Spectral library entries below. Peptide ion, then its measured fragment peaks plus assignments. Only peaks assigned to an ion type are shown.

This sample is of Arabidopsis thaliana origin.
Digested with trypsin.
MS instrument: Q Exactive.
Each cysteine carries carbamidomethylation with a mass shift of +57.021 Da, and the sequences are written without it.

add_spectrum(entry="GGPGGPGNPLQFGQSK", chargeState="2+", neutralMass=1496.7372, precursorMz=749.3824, peaks={326.149: (24, "b5"), 419.223: (20, "y4"), 480.220: (15, "b7"), 566.295: (28, "y5"), 577.243: (16, "b8-NH3"), 586.812: (15, "y11++"), 594.265: (5, "b8"), 615.321: (10, "y12++"), 677.334: (9, "y6-NH3"), 683.847: (3, "y14-NH3++"), 692.354: (56, "y14++"), 694.353: (15, "y6"), 740.370: (13, "p-H2O++"), 807.430: (8, "y7"), 904.491: (100, "y8"), 932.453: (4, "b11"), 1018.527: (17, "y9"), 1075.549: (15, "y10"), 1172.610: (62, "y11"), 1229.631: (26, "y12"), 1286.645: (18, "y13")})
Assignment confidence: 0.99

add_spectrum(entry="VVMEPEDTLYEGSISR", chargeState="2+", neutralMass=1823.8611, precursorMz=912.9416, peaks={459.221: (2, "b4"), 519.287: (5, "y5"), 648.331: (2, "y6"), 674.817: (2, "y12-H2O++"), 683.824: (12, "y12++"), 811.396: (11, "y7"), 924.486: (3, "y8"), 1025.526: (10, "y9"), 1140.558: (8, "y10"), 1269.602: (5, "y11"), 1366.654: (100, "y12"), 1495.703: (11, "y13"), 1626.746: (11, "y14")})
Assignment confidence: 0.99